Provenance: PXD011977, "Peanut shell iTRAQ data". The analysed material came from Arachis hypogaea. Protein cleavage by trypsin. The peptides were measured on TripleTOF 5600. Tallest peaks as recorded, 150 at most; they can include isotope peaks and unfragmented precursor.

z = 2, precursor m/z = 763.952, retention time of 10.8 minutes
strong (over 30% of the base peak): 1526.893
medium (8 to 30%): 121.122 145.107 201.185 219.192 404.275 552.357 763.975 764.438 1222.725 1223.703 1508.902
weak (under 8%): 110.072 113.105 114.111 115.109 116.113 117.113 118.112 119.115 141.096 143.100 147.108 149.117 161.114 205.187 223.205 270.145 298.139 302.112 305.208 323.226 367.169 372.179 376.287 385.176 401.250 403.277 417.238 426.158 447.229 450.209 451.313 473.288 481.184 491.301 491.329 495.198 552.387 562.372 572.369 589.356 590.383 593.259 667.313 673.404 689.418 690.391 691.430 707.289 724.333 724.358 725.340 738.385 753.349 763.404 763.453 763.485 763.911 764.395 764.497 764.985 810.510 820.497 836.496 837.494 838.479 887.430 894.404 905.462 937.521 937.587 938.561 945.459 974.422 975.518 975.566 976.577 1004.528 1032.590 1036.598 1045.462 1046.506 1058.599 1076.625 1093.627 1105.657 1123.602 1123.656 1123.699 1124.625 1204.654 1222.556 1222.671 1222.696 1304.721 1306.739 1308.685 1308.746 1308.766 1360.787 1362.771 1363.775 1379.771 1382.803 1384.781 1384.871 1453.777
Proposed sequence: (itraq8)-VSVTFHTK(itraq8) (almost certain)
Elemental formula: C56[13C]14H115N17[15N]2O18
Calculated monoisotopic mass: 1525.9078 Da
Matched intensity: 24%
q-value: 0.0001
Neutral mass: 1525.889 Da
Matched peaks: 451.313: y1; 552.357: y2; 689.418: y3; 836.496: y4; 1036.598: y6; 1123.656: y7; 404.275: b1; 590.383: b3; 691.430: b4; 975.566: b6; 1076.625: b7; 572.369: b3-H2O; 820.497: b5-H2O; 1058.599: b7-H2O; 376.287: a1; 110.072: imm(H); 113.105: tag reporter; 114.111: tag reporter; 115.109: tag reporter; 116.113: tag reporter; 117.113: tag reporter; 118.112: tag reporter; 119.115: tag reporter; 121.122: tag reporter; 837.494: y4 isotope